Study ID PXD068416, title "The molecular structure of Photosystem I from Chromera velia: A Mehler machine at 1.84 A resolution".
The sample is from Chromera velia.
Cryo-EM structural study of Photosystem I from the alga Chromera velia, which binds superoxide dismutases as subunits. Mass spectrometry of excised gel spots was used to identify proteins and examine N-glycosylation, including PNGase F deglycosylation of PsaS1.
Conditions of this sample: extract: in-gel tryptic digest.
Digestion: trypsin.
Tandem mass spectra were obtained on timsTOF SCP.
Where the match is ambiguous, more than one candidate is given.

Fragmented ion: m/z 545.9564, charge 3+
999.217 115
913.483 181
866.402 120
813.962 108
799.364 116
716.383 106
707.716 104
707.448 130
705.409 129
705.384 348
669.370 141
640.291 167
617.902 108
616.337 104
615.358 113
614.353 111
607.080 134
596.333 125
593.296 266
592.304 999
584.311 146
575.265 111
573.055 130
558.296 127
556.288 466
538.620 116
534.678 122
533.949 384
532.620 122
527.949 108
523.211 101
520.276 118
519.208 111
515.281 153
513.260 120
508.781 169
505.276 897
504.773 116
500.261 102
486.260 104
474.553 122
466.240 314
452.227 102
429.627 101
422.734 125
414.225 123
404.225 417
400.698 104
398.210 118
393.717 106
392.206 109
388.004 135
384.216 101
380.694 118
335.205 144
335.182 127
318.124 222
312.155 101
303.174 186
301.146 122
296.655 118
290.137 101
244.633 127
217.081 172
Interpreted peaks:
| m/z | ion |
|---|---|
| 303.17 | y2 |
| 404.23 | y3 |
| 505.28 | y4 |
| 592.30 | y5 |
| 296.66 | y5(2+) |
| 705.38 | y6 |
| 301.15 | b3 |
| 515.28 | b5 |
| 614.35 | b6 |
| 466.24 | b9(2+) |
| 452.23 | y8-18(2+) |
| 596.33 | b6-18 |
| 290.14 | internal-STT |
First choice: GKDITVTSELSTTQR (confident)
PTMs: none
Bonds covered: 8 of 14
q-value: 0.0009
Measured neutral mass: 1634.847 Da